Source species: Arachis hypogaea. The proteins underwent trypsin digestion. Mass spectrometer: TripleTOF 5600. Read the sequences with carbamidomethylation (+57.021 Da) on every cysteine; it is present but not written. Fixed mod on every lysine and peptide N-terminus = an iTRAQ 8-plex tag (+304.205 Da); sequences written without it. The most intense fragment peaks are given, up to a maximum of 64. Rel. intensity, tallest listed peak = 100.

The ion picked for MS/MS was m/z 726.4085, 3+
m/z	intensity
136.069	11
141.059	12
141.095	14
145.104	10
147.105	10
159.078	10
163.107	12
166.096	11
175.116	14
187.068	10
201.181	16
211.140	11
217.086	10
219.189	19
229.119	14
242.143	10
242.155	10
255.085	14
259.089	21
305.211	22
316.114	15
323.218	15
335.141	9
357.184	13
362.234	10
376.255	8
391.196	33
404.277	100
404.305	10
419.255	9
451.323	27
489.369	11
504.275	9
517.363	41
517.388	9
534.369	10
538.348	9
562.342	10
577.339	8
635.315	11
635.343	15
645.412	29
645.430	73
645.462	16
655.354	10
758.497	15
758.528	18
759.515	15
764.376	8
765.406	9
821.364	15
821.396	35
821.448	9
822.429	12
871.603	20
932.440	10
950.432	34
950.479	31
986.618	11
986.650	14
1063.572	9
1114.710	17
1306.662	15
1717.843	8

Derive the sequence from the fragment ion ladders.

The neutral mass of the precursor (m/z 726.4085, 3+) is 2176.204 Da.

We read the y series from the C-terminus, starting from water plus a proton (19.018):
y1 175.116: +156.098 = R
y3 391.196: +216.080 = a gap, perhaps D + T, or E + S
y4 504.275: +113.079 = L/I
y5 635.315: +131.040 = M
y6 764.376: +129.061 = E
y7 821.396: +57.020 = G
y8 950.432: +129.036 = E
End of the y ladder to MH+: 1226.78 = residues not identified by this step

The b ions, taken from the N-terminus, build up from a proton (1.007):
b1 404.277: +403.270 = V with the terminal +304.21
b2 517.363: +113.086 = L/I
b3 645.430: +128.067 = Q
b4 758.497: +113.067 = L/I
b6 986.618: +228.121 = a gap, perhaps D + L/I, or E + V

b 986.618 plus y 950.432 differs from the neutral mass plus two protons by 241.17 = residues not identified by this step

Together the steps give VLQL[gap 228.121][gap 241.17]EGEML[gap 216.080]R, with each open stretch written as its mass. Mass does not tell L from I, so L stands for either.

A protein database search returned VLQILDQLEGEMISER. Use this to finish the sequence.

228.121 Da is LD, whose residues add up to 228.111.
241.17 Da is QL, whose residues add up to 241.143.
216.080 Da is SE, whose residues add up to 216.075.
The whole peptide comes to 2176.172 Da, against 2176.204 measured.

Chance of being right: 0.99
Identified fragments: 175.12 y1 | 391.20 y3 | 504.28 y4 | 635.32 y5 | 764.38 y6 | 821.40 y7 | 950.43 y8 | 404.28 b1 | 517.36 b2 | 645.43 b3 | 758.50 b4 | 871.60 b5 | 986.62 b6 | 489.37 a2 | 316.11 int. EGE | 305.21 tag ion